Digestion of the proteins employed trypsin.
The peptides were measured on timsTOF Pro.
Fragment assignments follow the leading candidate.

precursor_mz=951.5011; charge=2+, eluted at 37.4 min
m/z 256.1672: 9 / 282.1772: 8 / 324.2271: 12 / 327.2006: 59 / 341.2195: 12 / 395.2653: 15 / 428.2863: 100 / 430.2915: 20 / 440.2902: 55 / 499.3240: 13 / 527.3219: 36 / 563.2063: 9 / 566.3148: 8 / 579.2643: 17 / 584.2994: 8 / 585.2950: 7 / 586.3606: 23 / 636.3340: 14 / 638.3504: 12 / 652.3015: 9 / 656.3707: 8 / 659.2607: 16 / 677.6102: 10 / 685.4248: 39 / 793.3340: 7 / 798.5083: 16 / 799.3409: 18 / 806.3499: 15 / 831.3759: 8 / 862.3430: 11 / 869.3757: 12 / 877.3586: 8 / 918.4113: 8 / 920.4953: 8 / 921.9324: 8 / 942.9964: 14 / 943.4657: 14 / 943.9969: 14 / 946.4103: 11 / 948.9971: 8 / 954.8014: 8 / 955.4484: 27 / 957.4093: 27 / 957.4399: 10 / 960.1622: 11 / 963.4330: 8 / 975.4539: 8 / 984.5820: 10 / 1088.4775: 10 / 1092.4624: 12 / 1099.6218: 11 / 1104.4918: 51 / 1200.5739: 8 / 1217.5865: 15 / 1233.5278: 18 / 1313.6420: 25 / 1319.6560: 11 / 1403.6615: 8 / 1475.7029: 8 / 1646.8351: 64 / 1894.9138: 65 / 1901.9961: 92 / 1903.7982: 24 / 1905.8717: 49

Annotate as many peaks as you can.
428.2863 y4; 586.3606 y6; 685.4248 y7; 798.5083 y8; 984.5820 y10; 1099.6218 y11; 1646.8351 y16; 256.1672 b3; 327.2006 b4; 440.2902 b5; 527.3219 b6; 656.3707 b7; 918.4113 b9; 975.4539 b10; 1104.4918 b11; 1217.5865 b12; 638.3504 b7-H2O; 957.4399 b10-H2O; 499.3240 a6; 942.9964 precursor-NH3²⁺; 1901.9961 precursor

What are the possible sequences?
GVVALSEM(ox)DGEIVGTPAIK (99%)

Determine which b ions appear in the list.
b3, b4, b5, b6, b7, b9, b10, b11 and b12.

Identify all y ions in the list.
y4, y6, y7, y8, y10, y11 and y16.

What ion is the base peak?
At m/z 428.2863: y4, corresponding to the last 4 residues (PAIK), charge 1+.